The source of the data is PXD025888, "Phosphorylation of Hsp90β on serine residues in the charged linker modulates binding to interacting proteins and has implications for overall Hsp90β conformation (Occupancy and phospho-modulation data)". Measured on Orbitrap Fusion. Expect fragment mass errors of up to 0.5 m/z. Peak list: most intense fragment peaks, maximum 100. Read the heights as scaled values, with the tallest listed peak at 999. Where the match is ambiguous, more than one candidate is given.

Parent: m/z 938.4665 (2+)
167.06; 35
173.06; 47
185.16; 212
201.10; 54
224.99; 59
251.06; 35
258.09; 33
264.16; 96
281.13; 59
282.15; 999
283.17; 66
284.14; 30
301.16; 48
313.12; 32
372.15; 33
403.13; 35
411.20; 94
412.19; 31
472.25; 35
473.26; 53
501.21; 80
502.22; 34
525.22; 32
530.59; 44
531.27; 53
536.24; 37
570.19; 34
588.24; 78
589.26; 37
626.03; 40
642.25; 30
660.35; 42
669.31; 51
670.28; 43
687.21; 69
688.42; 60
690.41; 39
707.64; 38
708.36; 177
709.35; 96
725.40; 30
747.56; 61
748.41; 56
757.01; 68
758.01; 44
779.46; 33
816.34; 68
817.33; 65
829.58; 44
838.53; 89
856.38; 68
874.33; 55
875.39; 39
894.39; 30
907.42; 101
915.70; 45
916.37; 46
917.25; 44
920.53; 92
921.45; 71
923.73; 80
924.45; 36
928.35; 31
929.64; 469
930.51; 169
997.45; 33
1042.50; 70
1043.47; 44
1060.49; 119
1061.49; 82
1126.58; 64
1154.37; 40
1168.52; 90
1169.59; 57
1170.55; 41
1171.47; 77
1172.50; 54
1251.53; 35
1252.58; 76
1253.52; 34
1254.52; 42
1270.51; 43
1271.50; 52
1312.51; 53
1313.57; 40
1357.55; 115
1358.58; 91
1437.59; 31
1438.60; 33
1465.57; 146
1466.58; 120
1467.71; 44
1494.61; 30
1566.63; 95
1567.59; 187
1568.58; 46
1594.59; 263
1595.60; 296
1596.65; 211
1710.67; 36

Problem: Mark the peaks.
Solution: y1 +R[Label:13C(6)15N(4)] at 185.16, y2 +P at 282.15, y3 +E at 411.20, y6 +PAE at 708.36, y8 +WR[Label:13C(6)15N(4)] at 1060.49, y13^2+ at 838.53, b2 +SL at 201.10, b4 +YH at 501.21, b5 +S at 588.24, b7 +VE at 816.34, b9 +WR[Label:13C(6)15N(4)] at 1168.52, b12 +PAE at 1465.57, b13 +E at 1594.59, y1-H2O at 167.06, y2-H2O at 264.16, y6-H2O at 690.41, y7-H2O at 856.38, y8-H2O at 1042.50, y9-H2O at 1171.47, y10-NH3 at 1271.50, y12-H2O at 1494.61, b5-H2O at 570.19, b6-H2O at 669.31, a2 at 173.06, a4 at 473.26, a13 at 1566.63, precursor-H2O^2+ at 929.64, y3 isotope at 412.19, b4 isotope at 502.22, b5 isotope at 589.26, y6 isotope at 709.35, y8 isotope at 1061.49, b9 isotope at 1169.59, b12 isotope at 1466.58, b13 isotope at 1595.60

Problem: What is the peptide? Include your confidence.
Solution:
- SLYHSVEWR[Label:13C(6)15N(4)]PAEEPR[Label:13C(6)15N(4)] (very strong)

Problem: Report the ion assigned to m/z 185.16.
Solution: The peak at m/z 185.16 is y1: the last residue (R), charge 1+.

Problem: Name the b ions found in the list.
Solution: b2, b4, b5, b7, b9, b12 and b13.

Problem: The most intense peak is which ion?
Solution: The annotation at m/z 282.15 is y2, which stands for the last 2 residues (PR), charge 1+.